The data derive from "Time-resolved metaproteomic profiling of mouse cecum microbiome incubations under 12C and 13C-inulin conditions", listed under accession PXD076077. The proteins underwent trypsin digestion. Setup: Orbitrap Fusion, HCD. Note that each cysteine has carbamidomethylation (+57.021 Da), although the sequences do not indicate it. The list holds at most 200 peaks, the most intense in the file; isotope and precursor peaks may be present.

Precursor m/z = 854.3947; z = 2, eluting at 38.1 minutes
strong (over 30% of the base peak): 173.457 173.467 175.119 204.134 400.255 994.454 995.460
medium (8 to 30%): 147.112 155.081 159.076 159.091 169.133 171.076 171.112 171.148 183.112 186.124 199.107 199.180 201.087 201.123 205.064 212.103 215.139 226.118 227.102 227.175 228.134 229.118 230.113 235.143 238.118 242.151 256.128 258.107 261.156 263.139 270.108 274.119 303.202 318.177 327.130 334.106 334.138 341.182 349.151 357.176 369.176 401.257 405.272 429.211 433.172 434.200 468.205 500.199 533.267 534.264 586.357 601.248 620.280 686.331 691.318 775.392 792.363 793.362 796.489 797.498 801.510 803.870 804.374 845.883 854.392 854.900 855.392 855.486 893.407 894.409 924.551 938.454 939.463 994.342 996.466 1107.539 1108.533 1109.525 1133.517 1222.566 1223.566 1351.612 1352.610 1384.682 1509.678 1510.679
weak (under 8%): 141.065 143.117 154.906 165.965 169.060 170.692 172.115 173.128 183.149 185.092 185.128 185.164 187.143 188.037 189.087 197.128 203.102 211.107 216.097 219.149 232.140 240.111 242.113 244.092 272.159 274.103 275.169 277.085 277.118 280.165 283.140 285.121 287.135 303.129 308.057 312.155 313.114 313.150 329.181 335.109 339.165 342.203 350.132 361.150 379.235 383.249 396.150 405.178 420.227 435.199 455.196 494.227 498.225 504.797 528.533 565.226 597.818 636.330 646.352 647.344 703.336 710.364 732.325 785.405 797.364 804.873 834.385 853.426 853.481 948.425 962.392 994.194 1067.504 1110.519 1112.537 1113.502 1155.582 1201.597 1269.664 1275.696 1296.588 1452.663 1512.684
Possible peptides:
* TPGTEDITTTAWSGDR (prob. 0.99)
PTMs: none | Elemental formula: C71H110N20O29 | Precursor mass error: +0.1 ppm | Bond coverage: 13 of 15 | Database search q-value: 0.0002 | Neutral mass: 1706.775 Da | Order not fixed by the main ion series: S13-D15
Ions assigned:
994.454 y(9)
175.119 y(1)
995.460 y(9) isotope
171.112 a(2)
1107.539 y(10)
854.392 precursor^2+
1222.566 y(11)
792.363 y(7)
500.199 internal PGTED
1509.678 y(14)
803.870 y(15)^2+
893.407 y(8)
804.374 y(15)^2+ isotope
1510.679 y(14) isotope
1108.533 y(10) isotope
1223.566 y(11) isotope
1352.610 y(12) isotope
199.107 b(2)
256.128 b(3)
1351.612 y(12)
996.466 y(9) 2nd isotope
601.248 b(6)
228.134 a(3)
357.176 b(4)
691.318 y(6)
854.900 precursor^2+ isotope
894.409 y(8) isotope
793.362 y(7) isotope
434.200 y(4)
620.280 y(5)
159.091 W immonium
238.118 b(3)-18
468.205 b(5)-18
845.883 precursor-17^2+
804.873 y(15)^2+ 2nd isotope
339.165 b(4)-18
1452.663 y(13)
329.181 a(4)
435.199 y(4) isotope
797.364 b(8)-18
172.115 a(2) isotope